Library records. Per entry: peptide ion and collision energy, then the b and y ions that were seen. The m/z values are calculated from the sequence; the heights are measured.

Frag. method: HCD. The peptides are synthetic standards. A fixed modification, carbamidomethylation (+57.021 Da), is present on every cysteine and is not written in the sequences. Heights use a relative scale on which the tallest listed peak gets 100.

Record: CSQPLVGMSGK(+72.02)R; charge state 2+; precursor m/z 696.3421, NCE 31
175.12 30 y1
354.18 3 y6^2
375.24 1 y2
432.26 4 y3
460.26 4 y8^2
508.78 11 y9^2
519.29 9 y4
616.33 1 y11^2
650.33 6 y5
707.35 69 y6
742.36 6 b7
806.42 24 y7
873.40 1 b8
919.50 6 y8
1016.56 100 y9
1017.45 1 b10
1144.61 4 y10
1231.65 2 y11

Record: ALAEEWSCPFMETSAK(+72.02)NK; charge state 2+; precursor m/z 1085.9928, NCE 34
147.11 24 y1
185.13 36 b2
256.17 14 b3
261.16 17 y2
461.27 30 y3
532.31 12 y4
619.34 23 y5
720.39 26 y6
849.43 30 y7
1224.59 100 y10

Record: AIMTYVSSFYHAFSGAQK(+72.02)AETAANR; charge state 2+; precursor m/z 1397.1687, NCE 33
175.12 29 y1
185.13 19 b2
431.24 22 y4
532.28 28 y5
932.48 22 y8
1275.63 49 y12
1371.64 29 b12
1422.70 74 y13
1493.73 100 y14
1630.79 61 y15
1793.86 40 y16

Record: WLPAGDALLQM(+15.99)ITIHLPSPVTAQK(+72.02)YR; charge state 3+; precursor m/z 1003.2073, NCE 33
175.12 23 y1
300.17 10 b2
338.18 5 y2
737.39 6 y5
838.44 7 y6
1034.56 10 y8
1218.65 100 y10
1331.73 17 y11
1468.79 24 y12

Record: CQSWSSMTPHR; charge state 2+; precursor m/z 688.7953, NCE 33
175.12 42 y1
289.10 43 b2
312.18 3 y2
376.13 31 b3
409.23 38 y3
510.28 18 y4
641.32 14 y5
728.35 34 y6
815.38 73 y7
1001.46 43 y8
1088.49 100 y9
1216.55 2 y10